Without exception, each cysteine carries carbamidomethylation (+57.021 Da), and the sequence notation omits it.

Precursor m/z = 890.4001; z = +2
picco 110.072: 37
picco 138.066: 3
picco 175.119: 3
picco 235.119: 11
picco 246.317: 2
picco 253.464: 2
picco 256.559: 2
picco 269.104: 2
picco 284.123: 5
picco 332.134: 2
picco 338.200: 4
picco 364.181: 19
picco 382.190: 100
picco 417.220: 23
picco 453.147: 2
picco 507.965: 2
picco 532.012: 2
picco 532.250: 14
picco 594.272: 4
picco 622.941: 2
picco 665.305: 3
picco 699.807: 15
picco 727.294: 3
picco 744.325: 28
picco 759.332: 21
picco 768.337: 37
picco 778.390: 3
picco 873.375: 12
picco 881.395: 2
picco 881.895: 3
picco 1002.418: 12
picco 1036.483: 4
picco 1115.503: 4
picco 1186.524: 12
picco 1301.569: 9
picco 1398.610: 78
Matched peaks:
- 175.119: y1
- 417.220: y3
- 532.250: y4
- 744.325: y6
- 873.375: y7
- 1002.418: y8
- 1115.503: y9
- 1186.524: y10
- 1301.569: y11
- 1398.610: y12
- 699.807: y12 2+
- 768.337: y13 2+
- 382.190: b3
- 594.272: b5
- 665.305: b6
- 778.390: b7
- 1036.483: b9
- 727.294: y6-NH3
- 759.332: y13-H2O 2+
- 364.181: b3-H2O
- 881.395: precursor-H2O 2+
- 881.895: precursor-NH3 2+
- 235.119: internal HP
- 269.104: internal MH
- 284.123: internal PDA
- 110.072: imm. H
Proposed peptides:
1) LMHPDALEEPDDQNR (99%)
Modified residues: none
Elemental formula: C73H114N22O28S
Theoretical neutral mass: 1778.7894 Da
Precursor error: -2.1 ppm
Intensity explained: 95%
Backbone bonds with an ion: 11 of 14
From protein: Low affinity immunoglobulin gamma Fc region receptor II-b (FCGR2B, P31994)
Species: Homo sapiens

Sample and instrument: Derived from Homo sapiens. The fragments were produced by HCD.